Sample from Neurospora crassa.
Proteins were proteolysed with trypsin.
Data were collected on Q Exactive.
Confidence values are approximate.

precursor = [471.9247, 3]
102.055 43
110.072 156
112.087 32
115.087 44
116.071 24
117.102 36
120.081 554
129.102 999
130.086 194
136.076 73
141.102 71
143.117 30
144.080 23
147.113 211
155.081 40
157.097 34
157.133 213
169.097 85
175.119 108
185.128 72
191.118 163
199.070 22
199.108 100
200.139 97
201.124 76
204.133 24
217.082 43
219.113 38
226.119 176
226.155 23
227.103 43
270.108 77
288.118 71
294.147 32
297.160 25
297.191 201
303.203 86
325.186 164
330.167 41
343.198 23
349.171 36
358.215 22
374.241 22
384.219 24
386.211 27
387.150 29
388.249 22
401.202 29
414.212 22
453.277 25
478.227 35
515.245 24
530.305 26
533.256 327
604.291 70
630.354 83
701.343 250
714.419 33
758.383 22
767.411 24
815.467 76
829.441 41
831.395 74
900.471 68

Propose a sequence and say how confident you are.
LATDIAKPAPSSDK, 99%

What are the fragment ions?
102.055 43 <unknown>
110.072 156 <unknown>
112.087 32 <unknown>
115.087 44 <unknown>
116.071 24 <unknown>
117.102 36 <unknown>
120.081 554 <unknown>
129.102 999 <y1-H2O>
130.086 194 <y1-NH3>
136.076 73 <unknown>
141.102 71 <unknown>
143.117 30 <unknown>
144.080 23 <unknown>
147.113 211 <y1>
155.081 40 <unknown>
157.097 34 <unknown>
157.133 213 <a2>
169.097 85 <unknown>
175.119 108 <unknown>
185.128 72 <b2>
191.118 163 <unknown>
199.070 22 <unknown>
199.108 100 <unknown>
200.139 97 <unknown>
201.124 76 <unknown>
204.133 24 <unknown>
217.082 43 <unknown>
219.113 38 <unknown>
226.119 176 <unknown>
226.155 23 <unknown>
227.103 43 <unknown>
270.108 77 <int. ATD-H2O>
288.118 71 <int. ATD>
294.147 32 <unknown>
297.160 25 <unknown>
297.191 201 <int. AKP>
303.203 86 <unknown>
325.186 164 <unknown>
330.167 41 <int. TDI>
343.198 23 <unknown>
349.171 36 <y3>
358.215 22 <unknown>
374.241 22 <unknown>
384.219 24 <unknown>
386.211 27 <unknown>
387.150 29 <int. PSSD>
388.249 22 <unknown>
401.202 29 <b4>
414.212 22 <unknown>
453.277 25 <unknown>
478.227 35 <unknown>
515.245 24 <y5-H2O>
530.305 26 <unknown>
533.256 327 <y5>
604.291 70 <y6>
630.354 83 <unknown>
701.343 250 <y7>
714.419 33 <unknown>
758.383 22 <unknown>
767.411 24 <unknown>
815.467 76 <unknown>
829.441 41 <y8>
831.395 74 <unknown>
900.471 68 <y9>

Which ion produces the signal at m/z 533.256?
m/z 533.256 = y5; the last 5 residues (PSSDK), charge 1+.

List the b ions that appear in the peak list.
b2 and b4.

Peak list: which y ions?
y1, y3, y5, y6, y7, y8 and y9.

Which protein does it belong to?
Electron transfer protein 1 (NCU04817, Q7S6L8), residues 73 to 86.